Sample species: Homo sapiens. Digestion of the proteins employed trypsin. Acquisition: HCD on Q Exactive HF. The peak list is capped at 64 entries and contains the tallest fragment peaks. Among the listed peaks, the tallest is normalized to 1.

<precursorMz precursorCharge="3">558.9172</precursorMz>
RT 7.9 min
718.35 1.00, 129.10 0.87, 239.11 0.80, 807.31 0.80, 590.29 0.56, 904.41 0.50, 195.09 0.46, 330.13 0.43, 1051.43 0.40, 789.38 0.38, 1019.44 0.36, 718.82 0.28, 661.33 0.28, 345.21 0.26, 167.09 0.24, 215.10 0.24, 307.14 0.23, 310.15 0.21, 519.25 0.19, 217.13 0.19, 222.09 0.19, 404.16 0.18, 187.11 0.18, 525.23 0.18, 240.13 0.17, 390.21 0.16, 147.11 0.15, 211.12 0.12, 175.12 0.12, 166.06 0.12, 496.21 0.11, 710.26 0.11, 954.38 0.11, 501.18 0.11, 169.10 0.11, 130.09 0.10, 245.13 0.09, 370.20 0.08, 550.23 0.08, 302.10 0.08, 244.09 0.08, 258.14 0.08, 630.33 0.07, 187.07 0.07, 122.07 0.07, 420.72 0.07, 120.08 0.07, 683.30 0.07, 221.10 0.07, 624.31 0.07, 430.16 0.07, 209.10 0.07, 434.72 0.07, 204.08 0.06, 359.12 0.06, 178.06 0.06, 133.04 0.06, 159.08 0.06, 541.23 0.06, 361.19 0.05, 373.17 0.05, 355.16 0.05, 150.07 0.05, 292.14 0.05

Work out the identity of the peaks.
- 120.08: immonium F
- 129.10: y1-H2O
- 130.09: y1-NH3
- 133.04: immonium C(cam)
- 147.11: y1
- 211.12: a2
- 221.10: b2-H2O
- 239.11: b2
- 292.14: b3-H2O
- 307.14: y2
- 310.15: b3
- 361.19: b7^2
- 404.16: y6^2
- 434.72: b8^2
- 496.21: b5
- 501.18: int(PC(cam)NE)
- 525.23: y13^3
- 550.23: y4
- 624.31: b6
- 683.30: y11^2
- 710.26: y5
- 718.82: y12^2
- 807.31: y6
- 954.38: y7
- 1051.43: y8

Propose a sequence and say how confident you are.
* THAGEKPFPC(cam)NEC(cam)K (prob. 0.99)
Further peaks fit a co-eluting peptide: VDDAGAAESQR (2+), giving y1 175.12, b2 215.10, b3 330.13, y3 390.21, y4 519.25, y5 590.29, y6 661.33, y7 718.35, y8 789.38, y9 904.41, y10 1019.44